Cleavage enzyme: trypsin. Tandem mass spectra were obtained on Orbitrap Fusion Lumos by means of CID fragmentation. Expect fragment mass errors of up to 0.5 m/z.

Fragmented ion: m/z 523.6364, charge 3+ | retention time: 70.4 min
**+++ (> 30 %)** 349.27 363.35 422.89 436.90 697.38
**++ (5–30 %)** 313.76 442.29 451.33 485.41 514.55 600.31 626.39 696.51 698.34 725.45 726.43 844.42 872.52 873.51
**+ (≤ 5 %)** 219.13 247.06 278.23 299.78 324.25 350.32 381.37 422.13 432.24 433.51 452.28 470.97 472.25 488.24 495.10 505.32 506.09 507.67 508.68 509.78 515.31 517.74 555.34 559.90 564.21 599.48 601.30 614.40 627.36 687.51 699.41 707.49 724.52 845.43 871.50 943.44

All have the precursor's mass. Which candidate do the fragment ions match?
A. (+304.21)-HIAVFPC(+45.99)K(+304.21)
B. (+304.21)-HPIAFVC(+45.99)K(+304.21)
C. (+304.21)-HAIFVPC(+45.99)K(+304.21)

A, which is (+304.21)-HIAVFPC(+45.99)K(+304.21).

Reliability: 0.99
Marked peaks:
ion	m/z
b2^2	278.23
b3^2	313.76
y3^2	349.27
b4^2	363.35
y4^2	422.89
b5^2	436.90
b1	442.29
y1	451.33
y1+i	452.28
y5^2	472.25
b6^2	485.41
prec-18^3	517.74
b7^2	559.90
y2	600.31
y2+i	601.30
b3	626.39
b3+i	627.36
y3	697.38
y3+i	698.34
b4	725.45
b4+i	726.43
y4	844.42
y4+i	845.43
b5	872.52
b5+i	873.51